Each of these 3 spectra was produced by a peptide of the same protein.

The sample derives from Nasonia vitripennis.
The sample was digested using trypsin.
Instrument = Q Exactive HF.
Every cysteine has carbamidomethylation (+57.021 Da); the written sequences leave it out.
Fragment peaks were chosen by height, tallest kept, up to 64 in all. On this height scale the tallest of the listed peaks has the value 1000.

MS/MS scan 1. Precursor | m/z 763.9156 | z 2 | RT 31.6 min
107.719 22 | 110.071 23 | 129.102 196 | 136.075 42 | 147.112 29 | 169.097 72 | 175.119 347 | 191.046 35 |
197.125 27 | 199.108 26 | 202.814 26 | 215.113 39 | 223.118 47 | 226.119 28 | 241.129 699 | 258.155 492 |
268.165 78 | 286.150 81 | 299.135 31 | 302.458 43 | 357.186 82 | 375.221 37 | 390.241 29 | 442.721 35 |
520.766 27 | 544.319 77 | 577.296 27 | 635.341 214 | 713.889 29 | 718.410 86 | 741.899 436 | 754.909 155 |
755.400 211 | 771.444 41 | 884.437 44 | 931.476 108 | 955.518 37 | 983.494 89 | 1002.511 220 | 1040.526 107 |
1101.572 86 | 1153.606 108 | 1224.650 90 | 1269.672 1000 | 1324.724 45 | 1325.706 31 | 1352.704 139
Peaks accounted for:
175.12 y1
544.32 y5
771.44 y8
931.48 y9
1002.51 y10
1101.57 y11
1269.67 y13
635.34 y13^2+
258.16 b2
884.44 b9
442.72 b9^2+
983.49 b10
1040.53 b11
520.77 b11^2+
1153.61 b12
1224.65 b13
1352.70 b14
286.15 y2-NH3
357.19 y3-NH3
241.13 b2-NH3
754.91 prec-H2O^2+
755.40 prec-NH3^2+
169.10 int. PA
268.17 int. PAV
Match: TRPAVACGAVGLAQR (very strong)

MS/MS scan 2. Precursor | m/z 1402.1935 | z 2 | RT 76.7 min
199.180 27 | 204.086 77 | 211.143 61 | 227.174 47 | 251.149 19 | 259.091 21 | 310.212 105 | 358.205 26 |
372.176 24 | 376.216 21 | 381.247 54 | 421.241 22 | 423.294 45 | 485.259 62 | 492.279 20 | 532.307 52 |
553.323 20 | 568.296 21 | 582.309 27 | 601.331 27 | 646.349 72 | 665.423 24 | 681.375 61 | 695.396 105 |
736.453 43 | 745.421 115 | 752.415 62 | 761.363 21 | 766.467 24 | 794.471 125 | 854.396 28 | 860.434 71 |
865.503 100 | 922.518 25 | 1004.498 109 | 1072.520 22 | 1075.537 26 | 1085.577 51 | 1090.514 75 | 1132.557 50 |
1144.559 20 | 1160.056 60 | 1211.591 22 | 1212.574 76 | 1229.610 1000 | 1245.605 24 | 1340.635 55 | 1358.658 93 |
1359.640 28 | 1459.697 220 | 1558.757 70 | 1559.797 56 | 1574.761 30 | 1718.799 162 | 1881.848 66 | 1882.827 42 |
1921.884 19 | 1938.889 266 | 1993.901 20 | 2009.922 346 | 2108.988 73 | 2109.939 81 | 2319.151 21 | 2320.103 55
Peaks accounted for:
376.22 y3
532.31 y5
646.35 y6
745.42 y7
860.43 y8
1004.50 y10
1075.54 y11
1132.56 y12
1229.61 y13
1358.66 y14
1459.70 y15
1558.76 y16
1718.80 y17
1881.85 y18
1938.89 y19
2009.92 y20
2108.99 y21
2319.15 y23
1160.06 y23^2+
227.17 b2
485.26 b4
582.31 b5
695.40 b6
794.47 b7
865.50 b8
922.52 b9
1085.58 b10
1245.61 b11
1574.76 b14
358.21 y3-H2O
1211.59 y13-H2O
1212.57 y13-NH3
1340.64 y14-H2O
1921.88 y19-NH3
199.18 a2
766.47 a7
211.14 int. PL
259.09 int. EE
310.21 int. PLV
372.18 int. LEE
381.25 int. PLVA
601.33 int. PLVAGY
Match: LLEEPLVAGYCVTEPGAGSDVNGVQTK (very strong)

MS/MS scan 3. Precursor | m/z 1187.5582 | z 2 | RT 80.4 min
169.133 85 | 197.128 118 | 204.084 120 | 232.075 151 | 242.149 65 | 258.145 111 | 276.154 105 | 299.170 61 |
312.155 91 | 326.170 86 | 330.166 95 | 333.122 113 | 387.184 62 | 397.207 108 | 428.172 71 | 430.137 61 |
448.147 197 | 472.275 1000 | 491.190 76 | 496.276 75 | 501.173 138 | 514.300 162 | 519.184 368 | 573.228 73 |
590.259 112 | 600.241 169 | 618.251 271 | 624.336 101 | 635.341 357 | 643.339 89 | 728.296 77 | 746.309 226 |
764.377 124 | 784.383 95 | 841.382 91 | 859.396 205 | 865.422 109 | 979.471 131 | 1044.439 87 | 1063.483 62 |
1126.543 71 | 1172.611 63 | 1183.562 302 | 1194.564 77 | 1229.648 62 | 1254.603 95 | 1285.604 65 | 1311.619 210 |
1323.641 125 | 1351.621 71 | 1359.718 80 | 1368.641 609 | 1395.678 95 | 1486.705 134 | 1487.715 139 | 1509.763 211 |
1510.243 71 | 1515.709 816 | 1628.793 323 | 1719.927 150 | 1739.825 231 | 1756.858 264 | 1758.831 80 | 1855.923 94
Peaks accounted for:
276.15 y2
472.28 y4
635.34 y5
764.38 y6
865.42 y7
979.47 y8
1126.54 y9
1183.56 y10
1254.60 y11
1311.62 y12
1368.64 y13
1515.71 y14
1628.79 y15
1756.86 y16
1855.92 y17
232.08 b2
333.12 b3
448.15 b4
519.18 b5
618.25 b6
746.31 b7
859.40 b8
1063.48 b10
258.15 y2-H2O
1351.62 y13-NH3
1739.83 y16-NH3
430.14 b4-H2O
501.17 b5-H2O
600.24 b6-H2O
728.30 b7-H2O
841.38 b8-H2O
204.08 a2
491.19 a5
590.26 a6
169.13 int. PV-CO
197.13 int. PV
242.15 int. QI
299.17 int. AVQ
326.17 int. PVE
387.18 int. TDAV
Match: CATDAVQIFGGAGFNTEYPVEK (very strong)

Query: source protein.
Medium-chain specific acyl-CoA dehydrogenase, mitochondrial (100114108, A0A7M7QWU1).

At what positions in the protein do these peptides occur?
LLEEPLVAGYCVTEPGAGSDVNGVQTK (139-165), TRPAVACGAVGLAQR (270-284), CATDAVQIFGGAGFNTEYPVEK (359-380).

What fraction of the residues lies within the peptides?
64 of 415 residues; coverage 15%.